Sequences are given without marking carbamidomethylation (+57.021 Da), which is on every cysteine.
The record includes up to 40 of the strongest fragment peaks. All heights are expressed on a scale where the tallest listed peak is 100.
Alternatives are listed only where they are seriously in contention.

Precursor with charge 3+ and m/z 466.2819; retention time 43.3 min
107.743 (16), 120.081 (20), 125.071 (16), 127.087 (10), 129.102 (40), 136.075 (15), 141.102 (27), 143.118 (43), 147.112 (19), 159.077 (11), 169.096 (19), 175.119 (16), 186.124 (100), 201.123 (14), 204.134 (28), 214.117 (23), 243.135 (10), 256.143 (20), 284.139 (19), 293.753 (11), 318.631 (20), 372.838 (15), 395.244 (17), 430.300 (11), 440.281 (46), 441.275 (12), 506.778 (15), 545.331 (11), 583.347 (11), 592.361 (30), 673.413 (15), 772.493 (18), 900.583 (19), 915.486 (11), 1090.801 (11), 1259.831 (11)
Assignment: NVPWKVKDLLGK
Match probability: 0.99
Mods: none | Theoretical neutral mass: 1395.8238 Da | Mass error: +0.0 ppm | Intensity explained: 44% | Bonds covered: 8 of 11 | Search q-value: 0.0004 | From protein: Phosphatidylserine decarboxylase (ASPBRDRAFT_49221, A0A1L9U396) | Protein positions: 216-227 | Protein's organism: Aspergillus brasiliensis | Measured neutral mass: 1395.824 Da
Annotation:
186.124	a2
129.102	y1-H2O
592.361	y10^2
204.134	y2
214.117	b2
900.583	y8
147.112	y1
772.493	y7
395.244	y10^3
673.413	y6
430.300	y4
545.331	y5

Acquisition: This sample is of Aspergillus brasiliensis CBS 101740 origin. Conditions of this sample: strain: CBS 101740; material: conidia; treatment: pulsed light; dose: 1.24 J/cm2. Enzyme used for proteolysis: trypsin. Acquisition instrument: Q Exactive HF.